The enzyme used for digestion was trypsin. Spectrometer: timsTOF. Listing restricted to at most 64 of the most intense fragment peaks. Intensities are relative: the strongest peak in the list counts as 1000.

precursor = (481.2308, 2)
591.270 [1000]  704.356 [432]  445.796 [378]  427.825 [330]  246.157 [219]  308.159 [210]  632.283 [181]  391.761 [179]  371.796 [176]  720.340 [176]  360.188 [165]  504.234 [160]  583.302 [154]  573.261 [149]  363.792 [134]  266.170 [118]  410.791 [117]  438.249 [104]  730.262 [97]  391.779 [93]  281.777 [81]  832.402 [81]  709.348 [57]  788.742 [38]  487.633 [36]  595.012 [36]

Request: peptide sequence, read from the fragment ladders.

For the precursor at m/z 481.2308 in charge state 2+, the neutral mass is 960.447 Da.

Reading from the C-terminal end, the y series starts at water plus a proton (19.018):
y2 246.157: +227.139 = possibly A + R, or L/I + N, or Q + V
y4 504.234: +258.077 = perhaps E + E
y5 591.270: +87.036 = S
y6 704.356: +113.086 = L/I
y7 832.402: +128.046 = Q
From the final y ion to the whole peptide (MH+): 129.05 = E

What the steps support is EQLS<gap 258.077><gap 227.139>; they leave the rest open. Leu and Ile weigh the same, so both are written L.

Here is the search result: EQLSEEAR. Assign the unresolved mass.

- EE: calculated 258.085, observed 258.077
- AR: calculated 227.138, observed 227.139
Its calculated mass is 960.451 Da, and the precursor gives 960.447.

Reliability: high
Peak annotations:
246.157: y2
504.234: y4
573.261: y5-H2O
591.270: y5
704.356: y6
832.402: y7